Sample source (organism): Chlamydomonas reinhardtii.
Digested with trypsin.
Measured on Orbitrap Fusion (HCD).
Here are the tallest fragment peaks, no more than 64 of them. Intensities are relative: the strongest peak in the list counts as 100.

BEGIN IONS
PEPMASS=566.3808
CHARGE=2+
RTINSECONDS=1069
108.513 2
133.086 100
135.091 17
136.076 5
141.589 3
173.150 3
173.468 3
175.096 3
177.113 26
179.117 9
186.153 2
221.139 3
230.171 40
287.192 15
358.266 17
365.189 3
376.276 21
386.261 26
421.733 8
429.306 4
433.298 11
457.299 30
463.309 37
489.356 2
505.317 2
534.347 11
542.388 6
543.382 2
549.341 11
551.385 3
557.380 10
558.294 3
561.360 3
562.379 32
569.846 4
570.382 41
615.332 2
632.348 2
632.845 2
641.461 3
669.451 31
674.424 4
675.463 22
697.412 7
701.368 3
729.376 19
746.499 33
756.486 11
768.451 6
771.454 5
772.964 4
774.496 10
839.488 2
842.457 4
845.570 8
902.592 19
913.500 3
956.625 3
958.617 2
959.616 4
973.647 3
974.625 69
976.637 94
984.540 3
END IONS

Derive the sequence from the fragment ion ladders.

Since the precursor at m/z 566.3808 has charge 2+, its neutral mass is 1130.747 Da.

y series, reading in from the C-terminus, initial value water plus a proton (19.018):
y1 376.276: +357.258 = K(+229.16)
y2 463.309: +87.033 = S
y3 562.379: +99.070 = V
y4 675.463: +113.084 = L/I
y5 746.499: +71.036 = A
y6 845.570: +99.071 = V
MH+ - last y ion: 286.18 = G with the terminal +229.16

Take a proton (1.007) as the start and read the b series from the N-terminus:
b1 287.192: +286.185 = G with the terminal +229.16
b2 386.261: +99.069 = V
b3 457.299: +71.038 = A
b4 570.382: +113.083 = L/I
b5 669.451: +99.069 = V
b6 756.486: +87.035 = S
Subtracting water and the last b ion from MH+: 357.26 = K(+229.16)

So the match is [TMT6plex]-GVALVSK[TMT6plex], and its mass works out to 1130.743 Da. Note that the steps do not separate L from I.

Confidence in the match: almost certain, 99%
Labelled peaks:
tag ion 230.171
b1 287.192
a2 358.266
y1 376.276
b2 386.261
a3 429.306
b3 457.299
y2 463.309
a4 542.388
parent-H2O++ 557.380
y3 562.379
b4 570.382
a5 641.461
b5 669.451
y4 675.463
y5 746.499
b6 756.486
y6 845.570